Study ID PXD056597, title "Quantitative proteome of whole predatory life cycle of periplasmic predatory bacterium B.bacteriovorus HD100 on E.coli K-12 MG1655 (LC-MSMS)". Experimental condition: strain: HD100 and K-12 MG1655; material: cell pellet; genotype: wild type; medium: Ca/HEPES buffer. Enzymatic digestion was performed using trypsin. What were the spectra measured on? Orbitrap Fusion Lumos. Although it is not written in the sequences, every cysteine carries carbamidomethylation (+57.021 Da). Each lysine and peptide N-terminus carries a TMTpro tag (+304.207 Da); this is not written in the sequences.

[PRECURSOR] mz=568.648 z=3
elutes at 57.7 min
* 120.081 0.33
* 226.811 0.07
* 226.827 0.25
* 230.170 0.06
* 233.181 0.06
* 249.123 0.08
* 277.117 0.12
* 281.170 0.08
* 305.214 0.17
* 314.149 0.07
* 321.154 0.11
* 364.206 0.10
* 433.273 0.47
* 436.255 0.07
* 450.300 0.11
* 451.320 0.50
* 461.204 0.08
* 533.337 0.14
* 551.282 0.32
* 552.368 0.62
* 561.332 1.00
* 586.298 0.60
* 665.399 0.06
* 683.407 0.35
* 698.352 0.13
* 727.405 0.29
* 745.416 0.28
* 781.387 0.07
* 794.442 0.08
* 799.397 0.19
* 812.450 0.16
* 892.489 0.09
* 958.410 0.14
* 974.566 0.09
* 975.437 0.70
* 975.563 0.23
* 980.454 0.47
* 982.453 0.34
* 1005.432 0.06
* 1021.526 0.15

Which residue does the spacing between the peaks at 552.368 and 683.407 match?
Gap of 131.039 observed, consistent with residue mass 131.040 for methionine (M).

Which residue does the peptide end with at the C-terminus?
The residue is lysine (K).

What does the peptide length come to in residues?
Residue count: 9.

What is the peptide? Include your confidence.
QQPSFEMTK
Reliability: near certain

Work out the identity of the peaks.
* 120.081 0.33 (imm(F))
* 226.811 0.07 (unassigned)
* 226.827 0.25 (unassigned)
* 230.170 0.06 (unassigned)
* 233.181 0.06 (unassigned)
* 249.123 0.08 (int(FE-CO))
* 277.117 0.12 (int(FE))
* 281.170 0.08 (unassigned)
* 305.214 0.17 (whole tag)
* 314.149 0.07 (unassigned)
* 321.154 0.11 (unassigned)
* 364.206 0.10 (unassigned)
* 433.273 0.47 (b1)
* 436.255 0.07 (unassigned)
* 450.300 0.11 (unassigned)
* 451.320 0.50 (y1)
* 461.204 0.08 (int(PSFE))
* 533.337 0.14 (a2)
* 551.282 0.32 (unassigned)
* 552.368 0.62 (y2)
* 561.332 1.00 (b2)
* 586.298 0.60 (unassigned)
* 665.399 0.06 (y3-H2O)
* 683.407 0.35 (y3)
* 698.352 0.13 (unassigned)
* 727.405 0.29 (b4-H2O)
* 745.416 0.28 (b4)
* 781.387 0.07 (unassigned)
* 794.442 0.08 (y4-H2O)
* 799.397 0.19 (unassigned)
* 812.450 0.16 (y4)
* 892.489 0.09 (b5)
* 958.410 0.14 (unassigned)
* 974.566 0.09 (unassigned)
* 975.437 0.70 (unassigned)
* 975.563 0.23 (unassigned)
* 980.454 0.47 (unassigned)
* 982.453 0.34 (unassigned)
* 1005.432 0.06 (unassigned)
* 1021.526 0.15 (b6)